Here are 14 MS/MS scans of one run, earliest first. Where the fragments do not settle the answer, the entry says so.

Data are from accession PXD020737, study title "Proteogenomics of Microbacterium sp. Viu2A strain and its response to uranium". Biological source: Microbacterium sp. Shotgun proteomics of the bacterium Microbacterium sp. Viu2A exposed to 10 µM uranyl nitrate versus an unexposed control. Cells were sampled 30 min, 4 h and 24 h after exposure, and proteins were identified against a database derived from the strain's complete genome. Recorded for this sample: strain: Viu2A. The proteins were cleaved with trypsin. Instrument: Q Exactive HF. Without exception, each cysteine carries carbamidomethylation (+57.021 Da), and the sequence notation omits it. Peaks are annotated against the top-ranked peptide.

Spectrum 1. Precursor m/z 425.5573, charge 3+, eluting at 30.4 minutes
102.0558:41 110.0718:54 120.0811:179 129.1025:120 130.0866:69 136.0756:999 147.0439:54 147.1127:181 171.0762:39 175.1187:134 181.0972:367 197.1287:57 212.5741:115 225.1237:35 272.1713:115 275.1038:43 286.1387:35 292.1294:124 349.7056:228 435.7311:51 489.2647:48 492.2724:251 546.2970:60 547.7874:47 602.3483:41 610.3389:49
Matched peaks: 136.0756: Y immonium | 175.1187: y1 | 272.1713: y2 | 275.1038: b2-17 | 286.1387: internal LGD | 292.1294: b2 | 349.7056: y7^2 | 435.7311: y9^2 | 492.2724: y10^2 | 547.7874: y11-17^2 | 610.3389: y6-17
Candidate sequences:
1) YQLGDAGAARPR	probable, 90%
Modifications: none
Mass error: -2.1 ppm
Intensity explained: 59%
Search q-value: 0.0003

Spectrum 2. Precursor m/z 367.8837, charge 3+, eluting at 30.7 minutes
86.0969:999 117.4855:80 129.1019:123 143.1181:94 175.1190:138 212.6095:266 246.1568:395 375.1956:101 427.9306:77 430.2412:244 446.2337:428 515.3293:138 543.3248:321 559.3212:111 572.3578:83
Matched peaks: 86.0969: L/I immonium | 175.1190: y1 | 246.1568: y2 | 375.1956: y3 | 430.2412: b4 | 446.2337: y4 | 515.3293: a5 | 543.3248: b5 | 559.3212: y5
Candidate sequences:
1) TRATILAEAR	secure, 99%
Modifications: none
Mass error: -0.8 ppm
Intensity explained: 80%
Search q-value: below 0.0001

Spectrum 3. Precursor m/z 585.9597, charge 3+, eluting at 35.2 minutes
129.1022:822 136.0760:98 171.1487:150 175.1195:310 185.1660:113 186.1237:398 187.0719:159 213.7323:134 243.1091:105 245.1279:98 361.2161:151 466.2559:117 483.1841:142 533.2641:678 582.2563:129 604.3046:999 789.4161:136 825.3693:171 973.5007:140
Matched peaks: 175.1195: y1 | 186.1237: internal GK | 187.0719: internal GE | 361.2161: y3 | 466.2559: y10^2 | 483.1841: b5 | 533.2641: y5 | 582.2563: b6 | 604.3046: y6 | 789.4161: y8 | 825.3693: b8
Candidate sequences:
1) [-17.0265]-QAGENVKDAAGKAGDSVR	probable, 90%
Modifications: cyclisation to pyroglutamate on the N-terminus
Mass error: +1.4 ppm
Intensity explained: 67%
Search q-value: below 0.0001

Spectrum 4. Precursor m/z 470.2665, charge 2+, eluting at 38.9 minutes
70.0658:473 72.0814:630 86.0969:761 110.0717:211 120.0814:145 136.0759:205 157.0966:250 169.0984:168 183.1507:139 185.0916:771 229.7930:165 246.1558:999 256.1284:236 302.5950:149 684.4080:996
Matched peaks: 70.0658: P immonium | 86.0969: L/I immonium | 157.0966: a2 | 169.0984: internal PA | 185.0916: b2 | 246.1558: y2 | 256.1284: b3 | 684.4080: y6
Candidate sequences:
1) SPAPIIDAR	probable, 90%
Modifications: none
Mass error: -0.1 ppm
Intensity explained: 74%
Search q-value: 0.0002

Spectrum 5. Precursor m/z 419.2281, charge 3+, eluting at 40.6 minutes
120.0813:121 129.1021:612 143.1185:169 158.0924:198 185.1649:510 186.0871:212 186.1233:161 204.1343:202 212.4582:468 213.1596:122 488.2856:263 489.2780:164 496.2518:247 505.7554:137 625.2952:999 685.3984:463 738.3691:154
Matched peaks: 129.1021: y1-18 | 186.1233: y2-18 | 204.1343: y2 | 625.2952: b5
Candidate sequences:
1) LYNAYKEAVGK	uncertain, 60%

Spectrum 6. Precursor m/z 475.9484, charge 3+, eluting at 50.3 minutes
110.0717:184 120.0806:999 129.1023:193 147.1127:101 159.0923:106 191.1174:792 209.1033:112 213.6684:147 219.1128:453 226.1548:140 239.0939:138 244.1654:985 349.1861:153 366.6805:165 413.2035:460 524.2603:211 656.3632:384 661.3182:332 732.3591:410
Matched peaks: 129.1023: b2^2 | 147.1127: y1 | 226.1548: y2-18 | 244.1654: y2 | 413.2035: internal PSLD | 656.3632: y6
Candidate sequences:
1) KKSLAELPSLDPK	probable, 90%
Modifications: none
Mass error: -0.4 ppm
Intensity explained: 35%
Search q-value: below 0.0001

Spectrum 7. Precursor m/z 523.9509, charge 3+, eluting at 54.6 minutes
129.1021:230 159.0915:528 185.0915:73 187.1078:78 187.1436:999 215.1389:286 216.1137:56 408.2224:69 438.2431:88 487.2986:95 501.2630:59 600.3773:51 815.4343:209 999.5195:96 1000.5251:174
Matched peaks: 129.1021: y1-18 | 159.0915: W immonium | 185.0915: internal PS | 187.1078: y2-17 | 187.1436: a2 | 215.1389: b2 | 408.2224: y8^2 | 815.4343: y8 | 999.5195: y10
Candidate sequences:
1) TIIGWPSPGKQNSGK	uncertain, 60%

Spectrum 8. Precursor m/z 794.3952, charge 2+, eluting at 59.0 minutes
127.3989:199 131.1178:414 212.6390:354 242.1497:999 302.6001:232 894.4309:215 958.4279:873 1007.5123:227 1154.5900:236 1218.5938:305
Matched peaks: 242.1497: b2 | 894.4309: y8-64 | 958.4279: y8 | 1007.5123: y9-64 | 1154.5900: y10-64 | 1218.5938: y10
Candidate sequences:
1) IQQFLSQNTYM[+15.9949]AK	probable, 90%
Modifications: oxidation on M11
Mass error: -0.3 ppm
Intensity explained: 70%
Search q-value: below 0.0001

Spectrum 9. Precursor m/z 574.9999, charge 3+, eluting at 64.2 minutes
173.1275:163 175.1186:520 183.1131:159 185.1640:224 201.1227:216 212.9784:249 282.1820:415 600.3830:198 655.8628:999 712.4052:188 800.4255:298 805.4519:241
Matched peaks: 173.1275: a2 | 175.1186: y1 | 183.1131: b2-18 | 201.1227: b2 | 282.1820: b3-18 | 600.3830: y5 | 655.8628: y12^2 | 712.4052: y13^2 | 805.4519: y15^2
Candidate sequences:
1) ISVIGVGPERDQVVVR	probable, 90%
Modifications: none
Mass error: -0.5 ppm
Intensity explained: 80%
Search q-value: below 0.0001

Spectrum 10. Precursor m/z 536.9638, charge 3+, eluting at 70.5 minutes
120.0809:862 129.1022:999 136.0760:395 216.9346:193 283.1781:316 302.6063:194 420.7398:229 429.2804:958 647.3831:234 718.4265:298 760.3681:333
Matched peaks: 120.0809: F immonium | 129.1022: y1-18 | 136.0760: Y immonium | 283.1781: internal PGK | 429.2804: y4 | 647.3831: y6 | 718.4265: y7 | 760.3681: b6-18
Candidate sequences:
1) ESYRELLAAFPGKK	uncertain, 60%

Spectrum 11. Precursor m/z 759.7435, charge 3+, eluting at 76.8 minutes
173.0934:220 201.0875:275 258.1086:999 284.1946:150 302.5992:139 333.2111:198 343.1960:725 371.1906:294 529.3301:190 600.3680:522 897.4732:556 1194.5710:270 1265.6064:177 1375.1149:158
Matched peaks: 173.0934: a2 | 201.0875: b2 | 258.1086: b3 | 284.1946: internal GLL | 333.2111: y3 | 343.1960: a4 | 371.1906: b4 | 529.3301: y5 | 600.3680: y6 | 897.4732: y17^2
Candidate sequences:
1) AEGLLPEQDGSRVPLDAPVSVK	probable, 90%
Modifications: none
Mass error: +3.3 ppm
Intensity explained: 85%
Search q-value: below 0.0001

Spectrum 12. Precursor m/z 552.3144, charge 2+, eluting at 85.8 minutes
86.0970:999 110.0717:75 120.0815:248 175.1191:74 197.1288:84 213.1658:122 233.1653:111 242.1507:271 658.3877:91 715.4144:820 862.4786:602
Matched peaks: 86.0970: L/I immonium | 120.0815: F immonium | 175.1191: y1 | 242.1507: b3 | 658.3877: y5 | 715.4144: y6 | 862.4786: y7
Candidate sequences:
1) GALFGELIQR	probable, 90%
Modifications: none
Mass error: +0.7 ppm
Intensity explained: 89%
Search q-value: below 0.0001

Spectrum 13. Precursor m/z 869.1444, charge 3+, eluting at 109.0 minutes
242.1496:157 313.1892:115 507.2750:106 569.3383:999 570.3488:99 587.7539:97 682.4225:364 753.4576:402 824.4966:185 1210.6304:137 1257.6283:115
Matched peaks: 242.1496: b2 | 313.1892: b3 | 569.3383: y5 | 682.4225: y6 | 753.4576: y7 | 824.4966: y8 | 1210.6304: b11
Candidate sequences:
1) IQAVVEDRGIETIEDLAAIPPTVR	probable, 90%
Modifications: none
Mass error: -0.3 ppm
Intensity explained: 85%
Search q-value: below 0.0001

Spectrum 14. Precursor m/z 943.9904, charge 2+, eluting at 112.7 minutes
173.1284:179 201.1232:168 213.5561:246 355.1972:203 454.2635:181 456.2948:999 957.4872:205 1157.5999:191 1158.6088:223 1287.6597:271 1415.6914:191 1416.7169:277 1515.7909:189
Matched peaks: 173.1284: a2 | 201.1232: b2 | 355.1972: b4-18 | 454.2635: b5-18 | 456.2948: y4 | 957.4872: y9 | 1157.5999: y11 | 1158.6088: y11+i | 1415.6914: y13
Candidate sequences:
1) SLATVEESLSAIDDPLAR	probable, 90%
Modifications: none
Mass error: +1.6 ppm
Intensity explained: 72%
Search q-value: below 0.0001